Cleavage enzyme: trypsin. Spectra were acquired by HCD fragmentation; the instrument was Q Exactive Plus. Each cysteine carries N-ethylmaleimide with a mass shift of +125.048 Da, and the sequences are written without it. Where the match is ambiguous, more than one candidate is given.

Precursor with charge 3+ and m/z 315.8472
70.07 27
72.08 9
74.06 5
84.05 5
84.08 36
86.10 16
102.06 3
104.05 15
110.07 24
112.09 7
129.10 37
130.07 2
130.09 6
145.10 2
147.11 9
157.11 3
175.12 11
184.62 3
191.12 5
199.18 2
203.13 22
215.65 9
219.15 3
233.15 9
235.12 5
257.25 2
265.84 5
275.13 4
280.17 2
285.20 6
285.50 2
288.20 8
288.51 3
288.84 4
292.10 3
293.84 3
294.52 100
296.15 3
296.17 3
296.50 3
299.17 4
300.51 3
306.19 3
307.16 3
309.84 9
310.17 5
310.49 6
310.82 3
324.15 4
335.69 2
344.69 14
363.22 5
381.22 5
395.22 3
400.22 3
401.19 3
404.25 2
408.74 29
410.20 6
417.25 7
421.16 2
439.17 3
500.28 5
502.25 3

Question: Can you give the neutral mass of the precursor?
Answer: 944.520 Da, found by subtracting 1.00728 from the m/z and multiplying the difference by 3.

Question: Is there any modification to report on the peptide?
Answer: Yes, the following: oxidation on M4.

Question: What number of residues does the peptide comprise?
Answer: It contains 7 residues.

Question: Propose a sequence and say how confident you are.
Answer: RKPM[+15.9949]ELR
How sure: 99%

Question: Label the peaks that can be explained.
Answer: 175.12 y1 | 288.20 y2 | 417.25 y3 | 395.22 y6^2 | 285.20 b2 | 157.11 y1-H2O | 500.28 y4-CH4SO | 294.52 parent-CH4SO^3 | 309.84 parent-H2O^3 | 310.17 parent-NH3^3 | 70.07 P immonium | 84.05 E-H2O immonium | 84.08 K-NH3 immonium | 86.10 L/I immonium | 102.06 E immonium | 104.05 M immonium | 112.09 R-NH3 immonium

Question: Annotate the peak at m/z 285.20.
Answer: m/z 285.20 is labelled b2, which refers to the first 2 residues (RK), charge 1+.

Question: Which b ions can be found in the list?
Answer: b2.

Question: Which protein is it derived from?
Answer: Elongation of very long chain fatty acids protein (CG9798, Q95T98), residues 58 to 64.

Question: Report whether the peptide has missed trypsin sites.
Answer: 1 left uncut: after R1.